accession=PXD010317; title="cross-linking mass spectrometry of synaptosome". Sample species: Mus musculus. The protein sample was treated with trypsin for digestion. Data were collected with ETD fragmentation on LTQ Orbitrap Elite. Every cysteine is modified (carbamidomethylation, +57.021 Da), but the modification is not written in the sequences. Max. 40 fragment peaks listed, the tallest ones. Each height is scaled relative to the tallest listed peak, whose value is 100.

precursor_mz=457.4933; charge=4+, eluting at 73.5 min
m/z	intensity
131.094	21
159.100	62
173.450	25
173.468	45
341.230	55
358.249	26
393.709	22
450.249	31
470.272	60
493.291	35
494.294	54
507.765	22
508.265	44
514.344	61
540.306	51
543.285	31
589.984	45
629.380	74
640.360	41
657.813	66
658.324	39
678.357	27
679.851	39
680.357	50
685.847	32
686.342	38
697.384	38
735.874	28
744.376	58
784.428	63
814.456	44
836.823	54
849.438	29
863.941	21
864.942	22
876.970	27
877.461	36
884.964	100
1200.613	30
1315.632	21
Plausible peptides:
* QLVRDNADLRCELPK | confident, 99%
PTMs: only the fixed ones
Chemical formula: C76H131N25O25S
Precursor error: -1.5 ppm
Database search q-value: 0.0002
Measured neutral mass: 1825.944 Da
Order taken from the database: Q1-V3, R10-C11, L13-P14
Labelled peaks:
- z1, 131.094
- z3, 341.230
- z4, 470.272
- z6++, 393.709
- z7++, 450.249
- z8++, 507.765
- z9++, 543.285
- z11++, 657.813
- z12++, 735.874
- c3, 358.249
- c4, 514.344
- c5, 629.380
- c7, 814.456
- c11++, 679.851
- c12++, 744.376
- c14++, 849.438
- z10+H, 1200.613
- z11+H, 1315.632
- c11++ iso1, 680.357